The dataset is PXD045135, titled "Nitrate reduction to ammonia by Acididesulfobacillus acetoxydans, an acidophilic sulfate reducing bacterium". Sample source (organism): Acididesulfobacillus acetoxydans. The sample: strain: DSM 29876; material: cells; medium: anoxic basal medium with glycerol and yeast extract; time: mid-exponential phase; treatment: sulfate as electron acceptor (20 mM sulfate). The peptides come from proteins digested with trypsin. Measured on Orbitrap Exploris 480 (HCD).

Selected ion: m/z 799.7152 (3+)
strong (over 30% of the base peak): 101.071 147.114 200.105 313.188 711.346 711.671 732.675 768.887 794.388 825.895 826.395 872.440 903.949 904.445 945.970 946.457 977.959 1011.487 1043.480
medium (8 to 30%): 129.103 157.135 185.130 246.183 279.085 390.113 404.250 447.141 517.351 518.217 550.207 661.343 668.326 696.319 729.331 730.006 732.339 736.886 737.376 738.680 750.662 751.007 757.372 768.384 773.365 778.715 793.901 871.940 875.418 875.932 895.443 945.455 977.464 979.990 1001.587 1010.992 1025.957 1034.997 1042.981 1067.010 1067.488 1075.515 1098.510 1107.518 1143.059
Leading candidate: IAQMM[+15.9949]GVDTNGM[+15.9949]DERGAALSAVK
Assignment confidence: 95%
Alternatives: -
Modifications: oxidation on M5 and oxidation on M12
Matched intensity: 39%
Bonds covered: 11 of 22
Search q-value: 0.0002
Stretches of unproven order: I1-A2, T9-D13, E14-L19, S20-A21
Matched peaks:
147.114 → y1
246.183 → y2
404.250 → y4
1001.587 → y10
768.384 → y15(2+)
825.895 → y16(2+)
875.418 → y17(2+)
903.949 → y18(2+)
977.464 → y19(2+)
1042.981 → y20(2+)
185.130 → b2
313.188 → b3
129.103 → y1-18
793.901 → y16-64(2+)
871.940 → y18-64(2+)
895.443 → y18-17(2+)
1098.510 → y21-17(2+)
1067.488 → b21-18(2+)
157.135 → a2
200.105 → int GAA
101.071 → immonium Q
768.887 → y15(2+) 13C
872.440 → y18-64(2+) 13C